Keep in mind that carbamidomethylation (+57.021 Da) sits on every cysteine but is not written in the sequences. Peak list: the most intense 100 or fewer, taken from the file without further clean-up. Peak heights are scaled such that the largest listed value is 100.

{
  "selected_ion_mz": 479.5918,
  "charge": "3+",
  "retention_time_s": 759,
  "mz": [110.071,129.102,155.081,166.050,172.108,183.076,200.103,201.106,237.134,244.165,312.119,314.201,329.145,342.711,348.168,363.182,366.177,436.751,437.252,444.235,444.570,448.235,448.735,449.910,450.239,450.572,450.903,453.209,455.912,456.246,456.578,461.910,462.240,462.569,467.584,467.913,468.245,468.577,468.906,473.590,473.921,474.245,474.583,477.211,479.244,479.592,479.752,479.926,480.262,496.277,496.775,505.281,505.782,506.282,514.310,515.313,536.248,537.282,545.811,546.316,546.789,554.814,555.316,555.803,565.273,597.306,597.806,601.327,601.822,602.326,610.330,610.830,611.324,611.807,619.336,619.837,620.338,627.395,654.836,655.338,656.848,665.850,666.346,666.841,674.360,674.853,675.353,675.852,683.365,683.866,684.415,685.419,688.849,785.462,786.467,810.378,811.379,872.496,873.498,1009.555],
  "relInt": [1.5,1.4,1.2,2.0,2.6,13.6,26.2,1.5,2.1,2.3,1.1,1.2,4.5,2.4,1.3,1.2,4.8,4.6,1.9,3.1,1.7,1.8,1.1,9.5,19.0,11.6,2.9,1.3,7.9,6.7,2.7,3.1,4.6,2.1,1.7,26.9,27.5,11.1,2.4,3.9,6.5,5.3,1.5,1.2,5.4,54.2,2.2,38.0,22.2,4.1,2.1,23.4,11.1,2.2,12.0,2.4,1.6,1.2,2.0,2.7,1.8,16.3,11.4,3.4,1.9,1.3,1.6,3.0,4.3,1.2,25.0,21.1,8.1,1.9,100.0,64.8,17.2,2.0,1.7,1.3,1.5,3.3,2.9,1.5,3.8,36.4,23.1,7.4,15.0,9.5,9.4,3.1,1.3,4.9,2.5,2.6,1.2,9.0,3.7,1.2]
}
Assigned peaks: 244.165: y2 +PK | 514.310: y4 +NR | 627.395: y5 +I | 314.201: y5++ | 684.415: y6 +G | 342.711: y6++ | 785.462: y7 +T | 872.496: y8 +S | 436.751: y8++ | 1009.555: y9 +H | 505.281: y9++ | 554.814: y10++ +V | 619.336: y11++ +E | 683.365: y12++ +Q | 455.912: y12+++ | 200.103: b2 +AQ | 329.145: b3 +E | 565.273: b5 +VH | 810.378: b8 +STG | 597.306: b11++ +INR | 129.102: y1-H2O | 496.277: y9-H2O++ | 545.811: y10-H2O++ | 610.330: y11-H2O++ | 674.360: y12-H2O++ | 674.853: y12-NH3++ | 183.076: b2-NH3 | 312.119: b3-NH3 | 172.108: a2 | 537.282: a5 | 473.590: p-H2O+++ | 473.921: p-NH3+++ | 479.592: p+++ | 237.134: internal VH | 348.168: internal EVH-H2O | 366.177: internal EVH | 453.209: internal EVHS | 110.071: imm(H) | 201.106: b2 13C | 437.252: y8++ 13C | 456.246: y12+++ 13C | 456.578: y12+++ 13C2 | 479.926: p+++ 13C | 480.262: p+++ 13C2 | 496.775: y9-H2O++ 13C | 505.782: y9++ 13C | 506.282: y9++ 13C2 | 515.313: y4 13C | 546.316: y10-H2O++ 13C | 555.316: y10++ 13C | 597.806: b11++ 13C | 610.830: y11-H2O++ 13C | 619.837: y11++ 13C | 620.338: y11++ 13C2 | 675.353: y12-NH3++ 13C | 675.852: y12-NH3++ 13C2 | 683.866: y12++ 13C | 685.419: y6 13C | 786.467: y7 13C | 811.379: b8 13C | 873.498: y8 13C
Suggested sequence: AQEVHSTGINRPK
Probability correct: 0.99
Modified residues: none; Calculated monoisotopic mass: 1435.7532 Da; Precursor mass error: +0.3 ppm; Explained intensity: 78%; Backbone bonds with an ion: 10 of 12; Order taken from the database: N10-R11, P12-K13

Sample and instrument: Sample details: run type: standard. Fragmentation used: HCD. Sample: chemically synthesised peptides.